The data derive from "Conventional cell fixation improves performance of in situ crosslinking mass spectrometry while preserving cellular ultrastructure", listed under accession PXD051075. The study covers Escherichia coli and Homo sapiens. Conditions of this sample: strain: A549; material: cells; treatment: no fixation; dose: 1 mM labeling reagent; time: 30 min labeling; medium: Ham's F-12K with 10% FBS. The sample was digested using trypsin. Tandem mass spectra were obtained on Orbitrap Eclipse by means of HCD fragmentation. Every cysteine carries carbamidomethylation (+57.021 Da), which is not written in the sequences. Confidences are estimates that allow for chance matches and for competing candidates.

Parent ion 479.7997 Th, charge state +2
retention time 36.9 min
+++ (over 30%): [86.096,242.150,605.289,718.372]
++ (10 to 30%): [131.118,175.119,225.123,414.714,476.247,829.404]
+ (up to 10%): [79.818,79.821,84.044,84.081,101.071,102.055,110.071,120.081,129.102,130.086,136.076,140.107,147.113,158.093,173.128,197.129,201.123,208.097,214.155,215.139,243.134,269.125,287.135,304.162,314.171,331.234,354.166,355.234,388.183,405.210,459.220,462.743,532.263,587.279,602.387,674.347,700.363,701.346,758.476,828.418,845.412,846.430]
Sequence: TVGVSK[Propionyl]K[Propionyl]K
Est. probability: 0.40
Peak identities: [(84.081, "immonium K-NH3"), (129.102, "y1-H2O"), (130.086, "y1-NH3"), (147.113, "y1"), (173.128, "a2"), (201.123, "b2"), (331.234, "y2"), (602.387, "y4"), (758.476, "y6")]